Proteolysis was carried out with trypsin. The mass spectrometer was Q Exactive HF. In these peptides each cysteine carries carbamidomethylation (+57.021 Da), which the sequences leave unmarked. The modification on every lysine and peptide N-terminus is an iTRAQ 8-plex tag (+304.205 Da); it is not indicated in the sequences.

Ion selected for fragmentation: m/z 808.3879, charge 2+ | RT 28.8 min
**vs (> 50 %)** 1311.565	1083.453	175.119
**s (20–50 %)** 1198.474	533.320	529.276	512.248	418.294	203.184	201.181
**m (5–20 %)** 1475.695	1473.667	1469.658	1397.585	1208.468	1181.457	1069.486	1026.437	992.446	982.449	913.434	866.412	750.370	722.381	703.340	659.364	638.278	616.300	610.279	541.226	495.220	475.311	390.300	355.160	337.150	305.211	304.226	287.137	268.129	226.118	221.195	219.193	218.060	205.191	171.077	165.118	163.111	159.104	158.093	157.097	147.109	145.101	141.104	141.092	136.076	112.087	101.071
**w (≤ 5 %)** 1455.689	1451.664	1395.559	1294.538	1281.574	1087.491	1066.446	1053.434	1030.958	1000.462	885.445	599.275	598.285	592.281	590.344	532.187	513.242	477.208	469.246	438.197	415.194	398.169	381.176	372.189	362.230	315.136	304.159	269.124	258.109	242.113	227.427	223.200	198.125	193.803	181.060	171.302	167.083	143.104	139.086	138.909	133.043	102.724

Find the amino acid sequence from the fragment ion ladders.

For the precursor at m/z 808.3879 in charge state 2+, the neutral mass is 1614.761 Da.

The y series goes from the C-terminus, and its starting value is water plus a proton (19.018):
y1 175.119: +156.101 = R
y2 304.159: +129.040 = E
y4 529.276: +225.117 = perhaps P + Q (order unknown)
y5 616.300: +87.024 = S
y6 703.340: +87.040 = S
y7 866.412: +163.072 = Y
y8 1026.437: +160.025 = C(+57.02)
y9 1083.453: +57.016 = G
y10 1198.474: +115.021 = D
The last y ion falls 417.29 short of MH+, which corresponds to L/I with the terminal +304.21

From a start of one proton (1.007), the b ions read from the N-terminal end:
b1 418.294: +417.287 = L/I with the terminal +304.21
b2 533.320: +115.026 = D
b3 590.344: +57.024 = G
b4 750.370: +160.026 = C(+57.02)
b5 913.434: +163.064 = Y
b6 1000.462: +87.028 = S
b7 1087.491: +87.029 = S

From these steps alone: LDGCYSS<gap 225.117>ER. Mass does not tell L from I, so L stands for either.

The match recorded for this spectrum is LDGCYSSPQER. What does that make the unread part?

225.117: PQ, 225.111 by calculation
The peptide's calculated mass is 1614.761 Da.

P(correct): 99%
Fragment assignments: 101.071 [immonium Q] | 112.087 [immonium R-NH3] | 133.043 [immonium C(cam)] | 136.076 [immonium Y] | 158.093 [y1-NH3+] | 175.119 [y1+] | 198.125 [PQ-CO internal] | 218.060 [GC internal] | 226.118 [PQ internal] | 258.109 [QE internal] | 287.137 [y2-NH3+] | 304.159 [y2+] | 305.211 [cleaved tag] | 337.150 [PQE-H2O internal] | 355.160 [PQE internal] | 390.300 [a1+] | 415.194 [y3-NH3+] | 418.294 [b1+] | 512.248 [y4-NH3+] | 529.276 [y4+] | 533.320 [b2+] | 590.344 [b3+] | 598.285 [y5-H2O+] | 599.275 [y5-NH3+] | 616.300 [y5+] | 703.340 [y6+] | 722.381 [a4+] | 750.370 [b4+] | 866.412 [y7+] | 885.445 [a5+] | 913.434 [b5+] | 982.449 [b6-H2O+] | 1000.462 [b6+] | 1026.437 [y8+] | 1066.446 [y9-NH3+] | 1069.486 [b7-H2O+] | 1083.453 [y9+] | 1087.491 [b7+] | 1181.457 [y10-NH3+] | 1198.474 [y10+]